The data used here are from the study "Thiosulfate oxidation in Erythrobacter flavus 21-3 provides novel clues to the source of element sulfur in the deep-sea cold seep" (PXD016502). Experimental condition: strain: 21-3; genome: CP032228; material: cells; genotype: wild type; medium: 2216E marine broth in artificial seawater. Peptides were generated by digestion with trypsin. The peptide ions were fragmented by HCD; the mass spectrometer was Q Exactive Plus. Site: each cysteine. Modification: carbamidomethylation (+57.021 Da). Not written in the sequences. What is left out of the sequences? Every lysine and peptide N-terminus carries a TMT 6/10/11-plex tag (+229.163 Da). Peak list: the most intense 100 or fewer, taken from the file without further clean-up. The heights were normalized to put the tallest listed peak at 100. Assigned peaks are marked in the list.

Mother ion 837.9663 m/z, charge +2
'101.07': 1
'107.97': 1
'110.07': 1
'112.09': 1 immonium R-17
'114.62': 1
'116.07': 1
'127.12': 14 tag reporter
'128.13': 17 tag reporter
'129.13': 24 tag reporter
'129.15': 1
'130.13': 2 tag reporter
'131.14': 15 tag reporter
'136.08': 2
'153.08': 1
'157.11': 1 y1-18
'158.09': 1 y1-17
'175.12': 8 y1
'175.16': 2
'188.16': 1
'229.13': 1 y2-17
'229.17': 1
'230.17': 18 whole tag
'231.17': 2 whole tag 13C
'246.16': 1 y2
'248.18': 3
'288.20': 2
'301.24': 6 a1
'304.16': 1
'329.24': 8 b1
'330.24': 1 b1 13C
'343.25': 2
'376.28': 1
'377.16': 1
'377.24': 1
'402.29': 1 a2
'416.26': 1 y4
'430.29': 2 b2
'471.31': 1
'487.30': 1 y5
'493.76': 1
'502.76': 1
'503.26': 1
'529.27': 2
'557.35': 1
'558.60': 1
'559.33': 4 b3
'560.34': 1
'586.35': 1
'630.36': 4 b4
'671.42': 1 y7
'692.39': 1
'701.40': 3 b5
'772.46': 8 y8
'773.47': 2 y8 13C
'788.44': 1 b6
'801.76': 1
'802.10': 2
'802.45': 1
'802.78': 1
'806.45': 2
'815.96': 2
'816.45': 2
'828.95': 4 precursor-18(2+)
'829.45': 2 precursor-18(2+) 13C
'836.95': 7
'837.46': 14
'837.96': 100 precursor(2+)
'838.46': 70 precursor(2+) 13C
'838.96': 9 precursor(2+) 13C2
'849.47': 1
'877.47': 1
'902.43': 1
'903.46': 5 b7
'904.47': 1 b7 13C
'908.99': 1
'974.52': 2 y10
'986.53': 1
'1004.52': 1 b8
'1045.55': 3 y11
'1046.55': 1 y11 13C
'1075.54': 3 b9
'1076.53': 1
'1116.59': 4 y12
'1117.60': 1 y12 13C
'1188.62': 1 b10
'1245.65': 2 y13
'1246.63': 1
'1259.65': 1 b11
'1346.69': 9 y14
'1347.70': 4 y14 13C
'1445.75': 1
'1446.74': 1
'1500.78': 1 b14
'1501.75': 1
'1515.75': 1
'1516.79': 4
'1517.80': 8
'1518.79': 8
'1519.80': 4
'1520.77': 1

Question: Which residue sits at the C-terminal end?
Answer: Arginine, R.

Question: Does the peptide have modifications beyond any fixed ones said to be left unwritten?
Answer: The answer is no.

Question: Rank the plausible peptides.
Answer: VTEAASDTALAGIAR
Match confidence: 0.99

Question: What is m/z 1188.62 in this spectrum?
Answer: The peak at m/z 1188.62 is the ion b10, which here means the first 10 residues (VTEAASDTAL), charge 1+.

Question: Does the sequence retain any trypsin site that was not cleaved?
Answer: The peptide contains none.

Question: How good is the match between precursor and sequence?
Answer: The theoretical m/z is 837.9648, which gives an error of +1.8 ppm.